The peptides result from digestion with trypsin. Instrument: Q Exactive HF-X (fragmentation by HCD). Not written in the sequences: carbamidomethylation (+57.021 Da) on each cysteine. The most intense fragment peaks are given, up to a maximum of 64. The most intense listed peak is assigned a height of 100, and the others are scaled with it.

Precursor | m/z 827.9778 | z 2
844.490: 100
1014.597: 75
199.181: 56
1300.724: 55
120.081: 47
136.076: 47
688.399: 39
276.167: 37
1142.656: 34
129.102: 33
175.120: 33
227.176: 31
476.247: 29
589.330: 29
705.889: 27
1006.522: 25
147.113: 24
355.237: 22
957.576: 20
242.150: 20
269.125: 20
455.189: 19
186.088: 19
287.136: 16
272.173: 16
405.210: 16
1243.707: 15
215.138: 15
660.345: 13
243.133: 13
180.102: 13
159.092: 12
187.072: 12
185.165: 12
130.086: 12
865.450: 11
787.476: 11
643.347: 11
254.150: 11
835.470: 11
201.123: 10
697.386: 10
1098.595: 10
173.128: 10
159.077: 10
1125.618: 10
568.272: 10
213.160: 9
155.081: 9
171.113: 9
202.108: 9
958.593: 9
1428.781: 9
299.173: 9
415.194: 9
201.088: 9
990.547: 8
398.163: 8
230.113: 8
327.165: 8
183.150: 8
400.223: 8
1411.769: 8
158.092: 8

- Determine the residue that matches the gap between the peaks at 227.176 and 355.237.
  The difference is 128.061, which corresponds to glutamine (Q), residue mass 128.059.

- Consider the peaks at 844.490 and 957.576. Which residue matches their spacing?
  Delta = 113.086; match: leucine or isoleucine (L/I) (residue mass 113.084).

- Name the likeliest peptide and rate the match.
  LLQGTQGIGVVLAETR
Chance of being right: 99%

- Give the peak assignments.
  158.092: y1-NH3+
159.077: int(GT)
171.113: int(GI)
175.120: y1+
185.165: int(VL-CO)
186.088: int(QG)
199.181: a2+
201.088: int(AE)
213.160: int(VL)
227.176: b2+
230.113: int(TQ)
242.150: int(LQ)
269.125: int(QGT-H2O)
276.167: y2+
287.136: int(QGT)
299.173: int(LQG)
355.237: b3+
400.223: int(LQGT)
405.210: y3+
415.194: int(QGTQ)
476.247: y4+
589.330: y5+
688.399: y6+
705.889: y14-H2O++
787.476: y7+
844.490: y8+
957.576: y9+
1014.597: y10+
1125.618: y11-NH3+
1142.656: y11+
1243.707: y12+
1300.724: y13+
1411.769: y14-NH3+
1428.781: y14+

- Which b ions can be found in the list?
  b2 and b3.

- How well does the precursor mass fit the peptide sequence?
  The calculated m/z is 827.9780, so the error is -0.2 ppm.